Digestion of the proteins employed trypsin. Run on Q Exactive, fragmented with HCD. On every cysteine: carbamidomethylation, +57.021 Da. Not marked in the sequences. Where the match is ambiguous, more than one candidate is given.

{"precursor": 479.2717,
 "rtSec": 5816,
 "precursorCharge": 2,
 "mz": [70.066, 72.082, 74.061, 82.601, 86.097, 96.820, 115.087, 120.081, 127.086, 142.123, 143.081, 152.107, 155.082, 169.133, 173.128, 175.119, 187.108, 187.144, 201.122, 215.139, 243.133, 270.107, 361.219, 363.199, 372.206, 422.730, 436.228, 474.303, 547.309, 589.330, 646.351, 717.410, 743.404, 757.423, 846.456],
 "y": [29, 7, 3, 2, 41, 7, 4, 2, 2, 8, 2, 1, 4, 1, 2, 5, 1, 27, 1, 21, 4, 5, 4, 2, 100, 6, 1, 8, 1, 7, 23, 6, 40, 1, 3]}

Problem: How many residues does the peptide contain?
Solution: 9 residues.

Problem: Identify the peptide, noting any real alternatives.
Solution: ITPGDLSVR
Estimated confidence: 99%
Competing matches: -

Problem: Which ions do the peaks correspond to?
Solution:
70.07 imm P
72.08 imm V
74.06 imm T
86.10 imm L/I
127.09 int(PG-CO)
155.08 int(PG)
173.13 int(LS-CO)
175.12 y1
187.11 int(SV)
187.14 a2
201.12 int(LS)
215.14 b2
270.11 int(PGD)
361.22 y3
363.20 y7-H2O^2
372.21 y7^2
422.73 y8^2
474.30 y4
589.33 y5
646.35 y6
743.40 y7

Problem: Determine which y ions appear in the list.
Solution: y1, y3, y4, y5, y6, y7 and y8.

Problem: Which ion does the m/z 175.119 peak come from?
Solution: The ion y1 accounts for m/z 175.119: the last residue (R), charge 1+.